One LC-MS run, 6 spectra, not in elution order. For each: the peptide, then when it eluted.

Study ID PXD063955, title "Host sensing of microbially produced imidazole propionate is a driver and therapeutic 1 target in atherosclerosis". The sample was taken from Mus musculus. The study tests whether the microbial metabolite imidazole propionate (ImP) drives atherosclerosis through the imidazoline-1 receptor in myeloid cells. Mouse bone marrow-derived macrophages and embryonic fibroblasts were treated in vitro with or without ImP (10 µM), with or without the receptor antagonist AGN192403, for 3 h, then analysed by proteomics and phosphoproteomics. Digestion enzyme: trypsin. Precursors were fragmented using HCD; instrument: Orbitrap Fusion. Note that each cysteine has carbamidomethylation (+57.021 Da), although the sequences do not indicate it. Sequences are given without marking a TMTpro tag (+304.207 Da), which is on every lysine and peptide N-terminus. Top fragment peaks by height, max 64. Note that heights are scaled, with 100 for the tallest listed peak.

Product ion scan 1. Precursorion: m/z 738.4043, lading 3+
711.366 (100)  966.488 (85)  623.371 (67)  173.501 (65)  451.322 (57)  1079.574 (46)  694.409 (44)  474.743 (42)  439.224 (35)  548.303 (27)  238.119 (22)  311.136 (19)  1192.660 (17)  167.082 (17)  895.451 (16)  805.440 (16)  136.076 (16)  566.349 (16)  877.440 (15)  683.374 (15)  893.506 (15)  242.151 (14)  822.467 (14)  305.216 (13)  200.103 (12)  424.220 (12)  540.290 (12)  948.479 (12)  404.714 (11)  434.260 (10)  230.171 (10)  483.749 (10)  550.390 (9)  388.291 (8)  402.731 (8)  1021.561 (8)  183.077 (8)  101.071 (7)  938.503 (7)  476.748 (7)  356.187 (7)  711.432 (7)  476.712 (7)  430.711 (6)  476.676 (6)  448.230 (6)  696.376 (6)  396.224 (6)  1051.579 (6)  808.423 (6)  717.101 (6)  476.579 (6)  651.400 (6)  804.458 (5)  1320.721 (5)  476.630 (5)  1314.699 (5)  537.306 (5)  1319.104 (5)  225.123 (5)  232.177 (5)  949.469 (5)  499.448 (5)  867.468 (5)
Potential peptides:
* ENYPSAILQAQAGDK	99%
Fragment assignments:
711.366 (100) [b(3)+]  966.488 (85) [b(6)+]  623.371 (67) [y(3)+]  173.501 (65) [?]  451.322 (57) [y(1)+]  1079.574 (46) [b(7)+]  694.409 (44) [y(4)+]  474.743 (42) [?]  439.224 (35) [?]  548.303 (27) [b(2)+]  238.119 (22) [?]  311.136 (19) [?]  1192.660 (17) [b(8)+]  167.082 (17) [?]  895.451 (16) [b(5)+]  805.440 (16) [y(5)-NH3+]  136.076 (16) [immonium Y]  566.349 (16) [y(2)+]  877.440 (15) [b(5)-H2O+]  683.374 (15) [a(3)+]  893.506 (15) [y(6)+]  242.151 (14) [internal LQ]  822.467 (14) [y(5)+]  305.216 (13) [cleaved tag]  200.103 (12) [internal QA]  424.220 (12) [?]  540.290 (12) [?]  948.479 (12) [b(6)-H2O+]  404.714 (11) [?]  434.260 (10) [b(1)+]  230.171 (10) [?]  483.749 (10) [?]  550.390 (9) [?]  388.291 (8) [?]  402.731 (8) [y(5)-H2O++]  1021.561 (8) [y(7)+]  183.077 (8) [?]  101.071 (7) [immonium Q]  938.503 (7) [?]  476.748 (7) [?]  356.187 (7) [?]  711.432 (7) [?]  476.712 (7) [?]  430.711 (6) [?]  476.676 (6) [?]  448.230 (6) [?]  696.376 (6) [?]  396.224 (6) [?]  1051.579 (6) [a(7)+]  808.423 (6) [b(4)+]  717.101 (6) [?]  476.579 (6) [?]  651.400 (6) [?]  804.458 (5) [y(5)-H2O+]  1320.721 (5) [b(9)+]  476.630 (5) [?]  1314.699 (5) [?]  537.306 (5) [?]  1319.104 (5) [?]  225.123 (5) [?]  232.177 (5) [?]  949.469 (5) [b(6)-NH3+]  499.448 (5) [?]  867.468 (5) [?]
Retention time: 160.2 min

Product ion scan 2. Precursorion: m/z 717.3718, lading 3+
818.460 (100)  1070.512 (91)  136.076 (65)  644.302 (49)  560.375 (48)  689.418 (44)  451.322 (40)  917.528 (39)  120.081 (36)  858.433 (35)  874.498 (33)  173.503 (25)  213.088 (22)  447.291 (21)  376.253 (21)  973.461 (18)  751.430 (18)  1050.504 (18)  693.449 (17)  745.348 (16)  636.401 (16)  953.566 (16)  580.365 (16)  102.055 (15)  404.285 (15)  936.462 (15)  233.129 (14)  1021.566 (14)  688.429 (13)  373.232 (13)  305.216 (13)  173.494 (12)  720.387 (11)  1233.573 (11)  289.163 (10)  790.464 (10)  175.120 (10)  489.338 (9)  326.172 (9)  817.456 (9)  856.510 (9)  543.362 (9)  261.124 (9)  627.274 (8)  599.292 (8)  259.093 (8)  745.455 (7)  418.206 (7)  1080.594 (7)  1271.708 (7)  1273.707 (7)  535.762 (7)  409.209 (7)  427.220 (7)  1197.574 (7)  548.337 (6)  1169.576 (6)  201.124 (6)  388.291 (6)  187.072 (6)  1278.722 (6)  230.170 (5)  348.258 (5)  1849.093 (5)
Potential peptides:
* AALEEVYPDLTPEENR	99%
Fragment assignments:
818.460 (100) [b(5)+]  1070.512 (91) [y(9)+]  136.076 (65) [immonium Y]  644.302 (49) [y(5)+]  560.375 (48) [b(3)+]  689.418 (44) [b(4)+]  451.322 (40) [?]  917.528 (39) [b(6)+]  120.081 (36) [?]  858.433 (35) [y(7)+]  874.498 (33) [?]  173.503 (25) [?]  213.088 (22) [internal PD]  447.291 (21) [b(2)+]  376.253 (21) [b(1)+]  973.461 (18) [y(8)+]  751.430 (18) [?]  1050.504 (18) [?]  693.449 (17) [?]  745.348 (16) [y(6)+]  636.401 (16) [?]  953.566 (16) [?]  580.365 (16) [?]  102.055 (15) [immonium E]  404.285 (15) [?]  936.462 (15) [?]  233.129 (14) [internal YP-CO]  1021.566 (14) [?]  688.429 (13) [?]  373.232 (13) [?]  305.216 (13) [cleaved tag]  173.494 (12) [?]  720.387 (11) [?]  1233.573 (11) [y(10)+]  289.163 (10) [y(2)+]  790.464 (10) [a(5)+]  175.120 (10) [y(1)+]  489.338 (9) [?]  326.172 (9) [internal PDL]  817.456 (9) [?]  856.510 (9) [?]  543.362 (9) [?]  261.124 (9) [internal YP]  627.274 (8) [y(5)-NH3+]  599.292 (8) [?]  259.093 (8) [internal EE]  745.455 (7) [?]  418.206 (7) [y(3)+]  1080.594 (7) [b(7)+]  1271.708 (7) [?]  1273.707 (7) [?]  535.762 (7) [y(9)++]  409.209 (7) [?]  427.220 (7) [internal PDLT]  1197.574 (7) [?]  548.337 (6) [?]  1169.576 (6) [?]  201.124 (6) [?]  388.291 (6) [?]  187.072 (6) [?]  1278.722 (6) [?]  230.170 (5) [?]  348.258 (5) [a(1)+]  1849.093 (5) [?]
Another precursor seems to contribute: ALAQGEFYTLDGQK, charge 3, m/z 717.07; its peaks: y(1)+ 451.322, b(2)+ 489.338, y(3)+ 636.401, b(4)+ 688.429, b(5)+ 745.455, y(4)+ 751.430, b(6)+ 874.498, b(7)+ 1021.566
Retention time: 196.5 min

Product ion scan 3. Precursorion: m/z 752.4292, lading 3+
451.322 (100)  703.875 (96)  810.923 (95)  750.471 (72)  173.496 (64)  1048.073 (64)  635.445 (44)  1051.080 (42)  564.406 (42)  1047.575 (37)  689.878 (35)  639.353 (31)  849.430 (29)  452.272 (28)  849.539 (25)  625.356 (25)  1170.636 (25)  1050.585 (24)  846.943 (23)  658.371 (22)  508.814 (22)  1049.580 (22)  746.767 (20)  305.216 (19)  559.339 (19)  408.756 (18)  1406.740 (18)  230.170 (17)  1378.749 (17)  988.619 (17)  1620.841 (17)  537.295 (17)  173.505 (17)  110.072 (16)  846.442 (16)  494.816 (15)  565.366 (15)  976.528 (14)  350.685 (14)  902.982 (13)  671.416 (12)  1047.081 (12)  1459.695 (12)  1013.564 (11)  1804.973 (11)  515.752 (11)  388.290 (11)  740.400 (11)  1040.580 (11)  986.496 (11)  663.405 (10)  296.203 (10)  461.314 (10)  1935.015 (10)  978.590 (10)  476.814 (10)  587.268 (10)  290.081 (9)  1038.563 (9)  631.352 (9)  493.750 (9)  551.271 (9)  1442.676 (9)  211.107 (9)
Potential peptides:
* RQVQSLTCEVDALK	99%
Fragment assignments:
451.322 (100) [y(1)+]  703.875 (96) [b(9)++]  810.923 (95) [b(11)++]  750.471 (72) [y(4)+]  173.496 (64) [?]  1048.073 (64) [?]  635.445 (44) [y(3)+]  1051.080 (42) [?]  564.406 (42) [y(2)+]  1047.575 (37) [?]  689.878 (35) [?]  639.353 (31) [b(8)++]  849.430 (29) [?]  452.272 (28) [b(5)++]  849.539 (25) [y(5)+]  625.356 (25) [?]  1170.636 (25) [?]  1050.585 (24) [?]  846.943 (23) [b(12)++ 13C]  658.371 (22) [?]  508.814 (22) [b(6)++]  1049.580 (22) [?]  746.767 (20) [?]  305.216 (19) [cleaved tag]  559.339 (19) [b(7)++]  408.756 (18) [b(4)++]  1406.740 (18) [b(9)+]  230.170 (17) [?]  1378.749 (17) [a(9)+]  988.619 (17) [?]  1620.841 (17) [b(11)+]  537.295 (17) [?]  173.505 (17) [?]  110.072 (16) [?]  846.442 (16) [b(12)++]  494.816 (15) [?]  565.366 (15) [?]  976.528 (14) [?]  350.685 (14) [?]  902.982 (13) [b(13)++]  671.416 (12) [b(3)-NH3+]  1047.081 (12) [?]  1459.695 (12) [?]  1013.564 (11) [?]  1804.973 (11) [b(13)+]  515.752 (11) [?]  388.290 (11) [?]  740.400 (11) [?]  1040.580 (11) [?]  986.496 (11) [?]  663.405 (10) [?]  296.203 (10) [?]  461.314 (10) [b(1)+]  1935.015 (10) [?]  978.590 (10) [y(6)+]  476.814 (10) [?]  587.268 (10) [?]  290.081 (9) [internal CE]  1038.563 (9) [?]  631.352 (9) [?]  493.750 (9) [?]  551.271 (9) [?]  1442.676 (9) [?]  211.107 (9) [?]
Retention time: 152.4 min

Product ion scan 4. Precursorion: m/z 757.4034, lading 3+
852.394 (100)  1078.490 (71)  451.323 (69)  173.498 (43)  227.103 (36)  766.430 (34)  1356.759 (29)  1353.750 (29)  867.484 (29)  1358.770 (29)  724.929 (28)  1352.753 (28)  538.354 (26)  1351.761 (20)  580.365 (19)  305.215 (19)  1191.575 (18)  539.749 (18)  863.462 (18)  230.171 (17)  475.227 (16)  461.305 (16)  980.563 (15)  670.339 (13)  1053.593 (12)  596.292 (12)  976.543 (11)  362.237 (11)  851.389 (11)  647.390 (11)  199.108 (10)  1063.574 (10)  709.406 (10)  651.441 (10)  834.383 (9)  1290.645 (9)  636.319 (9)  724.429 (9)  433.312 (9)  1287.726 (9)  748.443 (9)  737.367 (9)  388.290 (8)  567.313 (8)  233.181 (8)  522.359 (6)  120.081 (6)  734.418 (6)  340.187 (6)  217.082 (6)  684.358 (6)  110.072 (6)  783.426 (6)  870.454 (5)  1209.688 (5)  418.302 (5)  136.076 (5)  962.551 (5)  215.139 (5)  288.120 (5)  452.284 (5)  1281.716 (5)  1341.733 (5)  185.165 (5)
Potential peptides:
* DSETDPELVITGEEK	99%
Fragment assignments:
852.394 (100) [b(5)+]  1078.490 (71) [b(7)+]  451.323 (69) [y(1)+]  173.498 (43) [?]  227.103 (36) [?]  766.430 (34) [y(4)+]  1356.759 (29) [?]  1353.750 (29) [?]  867.484 (29) [y(5)+]  1358.770 (29) [?]  724.929 (28) [?]  1352.753 (28) [?]  538.354 (26) [?]  1351.761 (20) [?]  580.365 (19) [y(2)+]  305.215 (19) [cleaved tag]  1191.575 (18) [b(8)+]  539.749 (18) [?]  863.462 (18) [?]  230.171 (17) [?]  475.227 (16) [?]  461.305 (16) [?]  980.563 (15) [y(6)+]  670.339 (13) [?]  1053.593 (12) [?]  596.292 (12) [?]  976.543 (11) [?]  362.237 (11) [?]  851.389 (11) [?]  647.390 (11) [?]  199.108 (10) [?]  1063.574 (10) [?]  709.406 (10) [y(3)+]  651.441 (10) [?]  834.383 (9) [b(5)-H2O+]  1290.645 (9) [b(9)+]  636.319 (9) [b(3)+]  724.429 (9) [?]  433.312 (9) [y(1)-H2O+]  1287.726 (9) [?]  748.443 (9) [?]  737.367 (9) [b(4)+]  388.290 (8) [?]  567.313 (8) [?]  233.181 (8) [?]  522.359 (6) [?]  120.081 (6) [?]  734.418 (6) [?]  340.187 (6) [internal PEL]  217.082 (6) [?]  684.358 (6) [?]  110.072 (6) [?]  783.426 (6) [?]  870.454 (5) [?]  1209.688 (5) [?]  418.302 (5) [?]  136.076 (5) [?]  962.551 (5) [y(6)-H2O+]  215.139 (5) [?]  288.120 (5) [internal TGE]  452.284 (5) [?]  1281.716 (5) [?]  1341.733 (5) [?]  185.165 (5) [?]
Another precursor seems to contribute: GVWSELSK, charge 2, m/z 757.45; its peaks: b(2)+ 461.305, y(2)+ 538.354, b(3)+ 647.390, y(3)+ 651.441, b(4)+ 734.418, b(5)+ 863.462, b(6)+ 976.543, y(6)+ 1053.593, b(7)+ 1063.574
Retention time: 167.8 min

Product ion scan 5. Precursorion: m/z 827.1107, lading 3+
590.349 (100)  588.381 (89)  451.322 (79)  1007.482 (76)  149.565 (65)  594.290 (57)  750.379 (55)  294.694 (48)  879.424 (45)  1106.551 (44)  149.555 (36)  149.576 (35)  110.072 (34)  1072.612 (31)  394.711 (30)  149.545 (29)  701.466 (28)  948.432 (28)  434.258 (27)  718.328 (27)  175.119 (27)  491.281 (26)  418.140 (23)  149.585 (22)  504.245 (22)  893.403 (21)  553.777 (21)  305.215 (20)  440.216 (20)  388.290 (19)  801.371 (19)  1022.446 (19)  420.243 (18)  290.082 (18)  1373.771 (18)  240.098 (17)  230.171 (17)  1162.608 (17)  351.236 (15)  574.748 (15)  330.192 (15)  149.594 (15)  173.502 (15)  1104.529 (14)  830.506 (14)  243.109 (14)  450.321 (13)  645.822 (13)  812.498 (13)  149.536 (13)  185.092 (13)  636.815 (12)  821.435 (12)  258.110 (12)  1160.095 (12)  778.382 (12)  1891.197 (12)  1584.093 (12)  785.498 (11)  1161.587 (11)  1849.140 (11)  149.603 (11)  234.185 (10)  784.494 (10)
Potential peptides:
* DAVCEQVTTVNQEIHK	99%
Fragment assignments:
590.349 (100) [b(3)+]  588.381 (89) [y(2)+]  451.322 (79) [y(1)+]  1007.482 (76) [b(6)+]  149.565 (65) [?]  594.290 (57) [?]  750.379 (55) [b(4)+]  294.694 (48) [y(2)++]  879.424 (45) [b(5)+]  1106.551 (44) [b(7)+]  149.555 (36) [?]  149.576 (35) [?]  110.072 (34) [immonium H]  1072.612 (31) [y(6)+]  394.711 (30) [?]  149.545 (29) [?]  701.466 (28) [y(3)+]  948.432 (28) [?]  434.258 (27) [?]  718.328 (27) [?]  175.119 (27) [?]  491.281 (26) [b(2)+]  418.140 (23) [internal CEQ]  149.585 (22) [?]  504.245 (22) [?]  893.403 (21) [?]  553.777 (21) [?]  305.215 (20) [cleaved tag]  440.216 (20) [?]  388.290 (19) [?]  801.371 (19) [?]  1022.446 (19) [?]  420.243 (18) [b(1)+]  290.082 (18) [internal CE]  1373.771 (18) [y(9)+]  240.098 (17) [internal EQ-H2O]  230.171 (17) [?]  1162.608 (17) [?]  351.236 (15) [y(3)++]  574.748 (15) [?]  330.192 (15) [?]  149.594 (15) [?]  173.502 (15) [?]  1104.529 (14) [?]  830.506 (14) [y(4)+]  243.109 (14) [internal NQ]  450.321 (13) [?]  645.822 (13) [?]  812.498 (13) [y(4)-H2O+]  149.536 (13) [?]  185.092 (13) [?]  636.815 (12) [?]  821.435 (12) [prec-NH3+++]  258.110 (12) [internal EQ]  1160.095 (12) [?]  778.382 (12) [?]  1891.197 (12) [?]  1584.093 (12) [?]  785.498 (11) [?]  1161.587 (11) [?]  1849.140 (11) [?]  149.603 (11) [?]  234.185 (10) [?]  784.494 (10) [?]
Retention time: 125.0 min

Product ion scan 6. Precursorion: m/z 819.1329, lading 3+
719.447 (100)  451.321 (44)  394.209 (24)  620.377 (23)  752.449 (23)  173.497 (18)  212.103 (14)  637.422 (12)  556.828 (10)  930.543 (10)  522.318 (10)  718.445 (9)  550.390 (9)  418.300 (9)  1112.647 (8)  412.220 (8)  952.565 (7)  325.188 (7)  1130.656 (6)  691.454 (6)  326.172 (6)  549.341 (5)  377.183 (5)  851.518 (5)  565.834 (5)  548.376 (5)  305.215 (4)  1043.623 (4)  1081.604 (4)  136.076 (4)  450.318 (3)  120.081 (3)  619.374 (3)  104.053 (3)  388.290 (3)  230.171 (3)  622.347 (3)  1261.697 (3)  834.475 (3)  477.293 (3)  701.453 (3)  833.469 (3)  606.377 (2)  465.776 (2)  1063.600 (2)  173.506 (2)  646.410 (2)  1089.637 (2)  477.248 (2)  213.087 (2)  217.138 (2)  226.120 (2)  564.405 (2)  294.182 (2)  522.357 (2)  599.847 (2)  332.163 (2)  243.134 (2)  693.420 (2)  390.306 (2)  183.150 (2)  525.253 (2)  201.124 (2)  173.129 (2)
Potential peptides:
* LMAVPNLSMLETVDSVK	99%
Fragment assignments:
719.447 (100) [b(4)+]  451.321 (44) [y(1)+]  394.209 (24) [?]  620.377 (23) [b(3)+]  752.449 (23) [y(4)+]  173.497 (18) [?]  212.103 (14) [internal PN]  637.422 (12) [y(3)+]  556.828 (10) [?]  930.543 (10) [b(6)+]  522.318 (10) [?]  718.445 (9) [?]  550.390 (9) [y(2)+]  418.300 (9) [b(1)+]  1112.647 (8) [b(8)-H2O+]  412.220 (8) [internal PNLS]  952.565 (7) [y(6)+]  325.188 (7) [internal PNL]  1130.656 (6) [b(8)+]  691.454 (6) [a(4)+]  326.172 (6) [?]  549.341 (5) [b(2)+]  377.183 (5) [?]  851.518 (5) [y(5)+]  565.834 (5) [?]  548.376 (5) [?]  305.215 (4) [cleaved tag]  1043.623 (4) [b(7)+]  1081.604 (4) [y(7)+]  136.076 (4) [?]  450.318 (3) [?]  120.081 (3) [?]  619.374 (3) [?]  104.053 (3) [immonium M]  388.290 (3) [?]  230.171 (3) [?]  622.347 (3) [?]  1261.697 (3) [b(9)+]  834.475 (3) [?]  477.293 (3) [?]  701.453 (3) [?]  833.469 (3) [?]  606.377 (2) [?]  465.776 (2) [?]  1063.600 (2) [y(7)-H2O+]  173.506 (2) [?]  646.410 (2) [?]  1089.637 (2) [?]  477.248 (2) [?]  213.087 (2) [?]  217.138 (2) [?]  226.120 (2) [?]  564.405 (2) [?]  294.182 (2) [?]  522.357 (2) [?]  599.847 (2) [?]  332.163 (2) [internal LSM]  243.134 (2) [internal LE]  693.420 (2) [?]  390.306 (2) [a(1)+]  183.150 (2) [?]  525.253 (2) [?]  201.124 (2) [internal LS]  173.129 (2) [internal LS-CO]
Retention time: 330.5 min